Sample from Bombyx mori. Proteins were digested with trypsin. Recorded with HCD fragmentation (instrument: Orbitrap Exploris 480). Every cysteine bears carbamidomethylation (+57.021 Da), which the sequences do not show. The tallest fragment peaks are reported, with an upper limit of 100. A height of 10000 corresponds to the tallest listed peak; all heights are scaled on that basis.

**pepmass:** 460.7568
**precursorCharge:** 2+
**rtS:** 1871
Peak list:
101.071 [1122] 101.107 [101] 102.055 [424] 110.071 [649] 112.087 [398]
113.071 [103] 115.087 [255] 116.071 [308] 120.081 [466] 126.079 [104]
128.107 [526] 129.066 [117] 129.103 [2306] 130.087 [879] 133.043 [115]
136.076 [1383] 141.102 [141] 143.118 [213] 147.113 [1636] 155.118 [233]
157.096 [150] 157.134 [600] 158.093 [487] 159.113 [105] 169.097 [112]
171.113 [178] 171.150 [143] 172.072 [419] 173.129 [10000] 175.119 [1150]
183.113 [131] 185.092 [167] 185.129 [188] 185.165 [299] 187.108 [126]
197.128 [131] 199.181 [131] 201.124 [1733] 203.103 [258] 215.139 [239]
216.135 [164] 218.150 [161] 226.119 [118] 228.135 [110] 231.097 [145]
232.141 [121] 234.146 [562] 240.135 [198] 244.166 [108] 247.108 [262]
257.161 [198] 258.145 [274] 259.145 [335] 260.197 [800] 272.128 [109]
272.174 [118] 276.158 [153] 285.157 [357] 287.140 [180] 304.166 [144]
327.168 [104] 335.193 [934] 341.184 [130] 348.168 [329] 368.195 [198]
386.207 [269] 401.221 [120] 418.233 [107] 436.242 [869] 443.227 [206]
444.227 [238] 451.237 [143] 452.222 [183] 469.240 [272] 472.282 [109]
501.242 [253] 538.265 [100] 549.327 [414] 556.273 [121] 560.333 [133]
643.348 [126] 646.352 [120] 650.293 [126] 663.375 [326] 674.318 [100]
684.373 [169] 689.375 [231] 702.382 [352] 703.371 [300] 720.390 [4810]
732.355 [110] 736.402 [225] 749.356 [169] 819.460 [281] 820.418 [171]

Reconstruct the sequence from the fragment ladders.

The neutral mass of the precursor (m/z 460.7568, 2+) is 919.499 Da.

Take water plus a proton (19.018) as the start and read the y series from the C-terminus:
y1 147.113: +128.095 = K
y2 234.146: +87.033 = S
y3 335.193: +101.047 = T
y4 436.242: +101.049 = T
y5 549.327: +113.085 = L/I
y6 663.375: +114.048 = N
y7 720.390: +57.015 = G
y8 819.460: +99.070 = V
MH+ exceeds the last y ion by 101.05, corresponding to T

b ions in order from the N-terminus, measured from a proton (1.007):
b2 201.124: +200.117 = possibly L/I + S, or T + V
b3 258.145: +57.021 = G

Spectrum assigned to TVGNLTTSK (calc. 919.497 Da). These steps cannot tell L from I.

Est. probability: 0.99
Annotation: y1 = 147.113, y2 = 234.146, y3 = 335.193, y4 = 436.242, y5 = 549.327, y6 = 663.375, y7 = 720.390, y8 = 819.460, b2 = 201.124, b3 = 258.145, y1-H2O = 129.103, y1-NH3 = 130.087, y2-H2O = 216.135, y4-H2O = 418.233, y7-H2O = 702.382, y7-NH3 = 703.371, b2-H2O = 183.113, b3-H2O = 240.135, a2 = 173.129, int(VG) = 157.096, int(GN) = 172.072, int(TT-H2O) = 185.092, int(LT-H2O) = 197.128, int(TT) = 203.103, int(LT) = 215.139, int(NL) = 228.135, int(GNL) = 285.157, int(GNLT) = 386.207, K immonium = 101.107